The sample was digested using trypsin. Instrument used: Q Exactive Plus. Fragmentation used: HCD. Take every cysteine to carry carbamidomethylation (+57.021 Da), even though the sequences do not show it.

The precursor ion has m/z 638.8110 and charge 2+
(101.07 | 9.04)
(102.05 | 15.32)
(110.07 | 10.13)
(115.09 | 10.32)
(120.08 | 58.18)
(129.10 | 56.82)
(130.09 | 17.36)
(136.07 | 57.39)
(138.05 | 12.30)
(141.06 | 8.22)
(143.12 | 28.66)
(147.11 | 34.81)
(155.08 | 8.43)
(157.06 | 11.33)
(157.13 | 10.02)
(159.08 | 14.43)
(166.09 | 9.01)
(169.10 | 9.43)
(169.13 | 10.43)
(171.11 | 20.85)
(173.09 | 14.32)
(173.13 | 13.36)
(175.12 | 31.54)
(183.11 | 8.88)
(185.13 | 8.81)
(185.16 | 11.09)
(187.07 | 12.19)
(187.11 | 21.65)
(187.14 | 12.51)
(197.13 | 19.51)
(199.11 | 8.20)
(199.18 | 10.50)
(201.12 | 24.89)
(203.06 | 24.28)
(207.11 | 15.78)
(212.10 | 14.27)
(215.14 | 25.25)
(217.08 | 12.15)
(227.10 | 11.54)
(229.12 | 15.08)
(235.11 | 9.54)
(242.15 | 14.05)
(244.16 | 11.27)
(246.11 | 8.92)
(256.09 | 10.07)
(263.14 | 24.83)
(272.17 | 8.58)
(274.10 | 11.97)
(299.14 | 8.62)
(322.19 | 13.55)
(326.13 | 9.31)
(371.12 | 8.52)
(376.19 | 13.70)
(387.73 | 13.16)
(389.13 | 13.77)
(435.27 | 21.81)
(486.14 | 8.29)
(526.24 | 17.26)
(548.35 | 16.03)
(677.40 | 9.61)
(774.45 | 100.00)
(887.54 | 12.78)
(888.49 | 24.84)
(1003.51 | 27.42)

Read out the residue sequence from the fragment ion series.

For the precursor at m/z 638.8110 in charge state 2+, the neutral mass is 1275.607 Da.

y series, C-terminal residue first, counted from water plus a proton (19.018):
y1 175.12: +156.10 = R
y2 322.19: +147.07 = F
y3 435.27: +113.08 = L/I
y4 548.35: +113.08 = L/I
y5 677.40: +129.05 = E
y6 774.45: +97.05 = P
y7 888.49: +114.04 = N
y8 1003.51: +115.02 = a gap consistent with D
Subtracting the last y ion from MH+: 273.10 = tentatively C(+57.02) + L/I, or S + W, order unknown

Beginning at a proton (1.007), read the b ions from the N-terminus:
b2 203.06: +202.05 = tentatively D + S, order unknown
b3 274.10: +71.04 = A
b4 389.13: +115.03 = a gap consistent with D

Sequence with mass gaps: <202.05>A<115.03>NPELLFR. Each L may be isoleucine.

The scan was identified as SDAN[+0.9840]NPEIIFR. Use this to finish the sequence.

202.05 = SD (calculated 202.059)
115.03 = N[+0.9840] (calculated 115.027)
The whole peptide comes to 1275.610 Da, against 1275.607 measured.

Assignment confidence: almost certain
Fragment ions: 102.05 is imm. E, 120.08 is imm. F, 175.12 is y1, 203.06 is b2, 246.11 is a3, 256.09 is b3-H2O, 274.10 is b3, 322.19 is y2, 371.12 is b4-H2O, 387.73 is y6++, 389.13 is b4, 435.27 is y3, 486.14 is b5-NH3, 548.35 is y4, 677.40 is y5, 774.45 is y6, 888.49 is y7, 1003.51 is y8